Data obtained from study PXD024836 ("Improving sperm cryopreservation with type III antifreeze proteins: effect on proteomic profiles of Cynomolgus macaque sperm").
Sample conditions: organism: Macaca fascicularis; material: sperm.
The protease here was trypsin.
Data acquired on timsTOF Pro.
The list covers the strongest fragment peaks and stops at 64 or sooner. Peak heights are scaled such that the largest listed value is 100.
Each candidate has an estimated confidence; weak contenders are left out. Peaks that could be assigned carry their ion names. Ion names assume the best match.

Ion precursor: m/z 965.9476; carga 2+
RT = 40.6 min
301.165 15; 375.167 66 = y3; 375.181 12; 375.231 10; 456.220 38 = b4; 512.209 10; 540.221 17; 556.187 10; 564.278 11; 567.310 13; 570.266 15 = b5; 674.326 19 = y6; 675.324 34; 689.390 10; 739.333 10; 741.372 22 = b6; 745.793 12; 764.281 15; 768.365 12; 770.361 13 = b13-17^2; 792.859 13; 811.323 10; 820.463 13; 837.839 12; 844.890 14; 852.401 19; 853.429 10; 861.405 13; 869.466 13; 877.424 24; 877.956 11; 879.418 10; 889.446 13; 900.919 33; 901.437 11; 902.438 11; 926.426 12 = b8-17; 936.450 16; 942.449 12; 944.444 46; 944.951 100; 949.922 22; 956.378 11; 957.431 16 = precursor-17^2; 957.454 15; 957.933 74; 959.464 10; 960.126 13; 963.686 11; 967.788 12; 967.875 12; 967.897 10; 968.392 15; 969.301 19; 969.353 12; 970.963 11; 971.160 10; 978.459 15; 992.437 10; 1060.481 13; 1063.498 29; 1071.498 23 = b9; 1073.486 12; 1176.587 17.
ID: MPINNK(carb)MAQWGNKPVC(cam) [unlikely]; alternatively MPINNKMAQWGNK(carb)PVC(cam) [unlikely]
Neutral mass: 1929.881 Da